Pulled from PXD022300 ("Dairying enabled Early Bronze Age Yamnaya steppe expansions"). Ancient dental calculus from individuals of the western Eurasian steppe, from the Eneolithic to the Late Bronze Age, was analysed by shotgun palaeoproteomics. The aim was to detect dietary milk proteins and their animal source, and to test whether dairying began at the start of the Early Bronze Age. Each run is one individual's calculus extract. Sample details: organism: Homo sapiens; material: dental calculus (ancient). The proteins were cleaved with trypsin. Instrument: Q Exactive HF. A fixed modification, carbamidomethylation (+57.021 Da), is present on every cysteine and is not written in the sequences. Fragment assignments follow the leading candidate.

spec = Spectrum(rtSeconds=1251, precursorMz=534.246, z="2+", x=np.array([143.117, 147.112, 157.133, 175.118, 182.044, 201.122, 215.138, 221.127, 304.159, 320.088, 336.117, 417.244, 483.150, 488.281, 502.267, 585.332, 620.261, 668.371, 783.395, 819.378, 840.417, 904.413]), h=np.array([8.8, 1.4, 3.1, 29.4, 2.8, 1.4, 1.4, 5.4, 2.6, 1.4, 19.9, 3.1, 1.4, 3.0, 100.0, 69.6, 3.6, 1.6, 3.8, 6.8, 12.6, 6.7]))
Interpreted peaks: 175.118 is y_1 | 304.159 is y_2 | 320.088 is internal-GDM[Oxidation] | 336.117 is b_3 | 417.244 is y_3 | 483.150 is b_4 | 488.281 is y_4 | 585.332 is y_5 | 668.371 is y_6-CH4SO | 783.395 is y_7-CH4SO | 840.417 is y_8-CH4SO | 904.413 is y_8
Leading candidate: YGDM[Oxidation]PALER (prob. 99%)
Elemental formula: C45H70N12O16S
Calculated monoisotopic mass: 1066.4753 Da
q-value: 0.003
Measured neutral mass: 1066.477 Da
Residues the ladder does not order: G2-D3